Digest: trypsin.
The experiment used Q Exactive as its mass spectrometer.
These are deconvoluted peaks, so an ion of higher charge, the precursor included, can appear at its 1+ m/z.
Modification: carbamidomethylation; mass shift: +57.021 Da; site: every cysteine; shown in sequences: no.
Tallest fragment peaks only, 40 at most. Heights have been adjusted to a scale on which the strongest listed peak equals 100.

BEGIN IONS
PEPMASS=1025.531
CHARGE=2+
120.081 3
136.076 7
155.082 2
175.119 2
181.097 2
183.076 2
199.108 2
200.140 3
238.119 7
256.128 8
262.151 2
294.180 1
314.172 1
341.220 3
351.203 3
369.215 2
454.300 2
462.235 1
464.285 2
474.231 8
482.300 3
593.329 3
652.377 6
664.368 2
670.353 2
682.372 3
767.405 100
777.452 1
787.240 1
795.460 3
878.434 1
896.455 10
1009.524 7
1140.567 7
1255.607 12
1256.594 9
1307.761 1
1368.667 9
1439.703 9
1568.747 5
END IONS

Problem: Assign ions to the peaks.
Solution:
y4: 474.231
y6 +PV: 670.353
y7 +P: 767.405
y8 +E: 896.455
y9 +L: 1009.524
y10 +M: 1140.567
y11 +D: 1255.607
y12 +L: 1368.667
y13 +A: 1439.703
y14 +E: 1568.747
b2 +GP: 155.082
b3 +T: 256.128
b4 +L: 369.215
b5 +L: 482.300
b7 +EA: 682.372
b8 +L: 795.460
y8-H2O: 878.434
b3-H2O: 238.119
b4-H2O: 351.203
b5-H2O: 464.285
b6-H2O: 593.329
b7-H2O: 664.368
b8-H2O: 777.452
a4: 341.220
a5: 454.300
internal PT-H2O: 181.097
internal PT: 199.108
internal PPV: 294.180
internal LEA: 314.172

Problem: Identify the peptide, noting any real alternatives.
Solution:
1) GPTLLEALDMLEPPVRPSD	0.99

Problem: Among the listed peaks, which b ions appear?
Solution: b2, b3, b4, b5, b7 and b8.

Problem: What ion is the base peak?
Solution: m/z 767.405 is identified as y7, representing the last 7 residues (PPVRPSD), charge 1+.

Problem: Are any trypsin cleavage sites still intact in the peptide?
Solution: The peptide contains none.